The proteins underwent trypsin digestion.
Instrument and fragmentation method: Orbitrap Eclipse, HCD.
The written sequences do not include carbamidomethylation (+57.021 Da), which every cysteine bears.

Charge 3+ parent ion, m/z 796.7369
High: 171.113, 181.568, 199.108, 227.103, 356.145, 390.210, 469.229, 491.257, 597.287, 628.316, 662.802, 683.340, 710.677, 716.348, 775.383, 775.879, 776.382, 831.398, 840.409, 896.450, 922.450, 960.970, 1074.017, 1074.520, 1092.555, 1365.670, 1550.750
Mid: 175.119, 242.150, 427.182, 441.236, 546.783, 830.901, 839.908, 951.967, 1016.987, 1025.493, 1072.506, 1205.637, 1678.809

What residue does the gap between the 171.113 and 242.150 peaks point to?
Gap 71.037: alanine (A), residue mass 71.037.

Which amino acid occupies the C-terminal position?
R, arginine.

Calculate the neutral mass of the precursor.
2387.189 Da, obtained as 3 × (m/z − 1.00728).

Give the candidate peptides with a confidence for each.
- VAAPEELQGQCLK(ac)FFHTGGTR - secure

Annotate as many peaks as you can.
y1 175.12
y4 390.21
y5 491.26
y6 628.32
y7 775.38
y8 922.45
y9 1092.56
y9²⁺ 546.78
y10 1205.64
y11 1365.67
y11²⁺ 683.34
y13 1550.75
y13²⁺ 775.88
y14 1678.81
y14²⁺ 839.91
y15²⁺ 896.45
y16²⁺ 960.97
y17²⁺ 1025.49
y18²⁺ 1074.02
y18³⁺ 716.35
b2 171.11
b3 242.15
b6 597.29
y14-H2O²⁺ 830.90
y14-NH3²⁺ 831.40
y16-H2O²⁺ 951.97
y17-NH3²⁺ 1016.99
int. PE-CO 199.11
int. PE 227.10
int. PEE 356.15
int. APEE 427.18
int. PEEL 469.23
y13²⁺+i 776.38
y14²⁺+i 840.41
y18²⁺+i 1074.52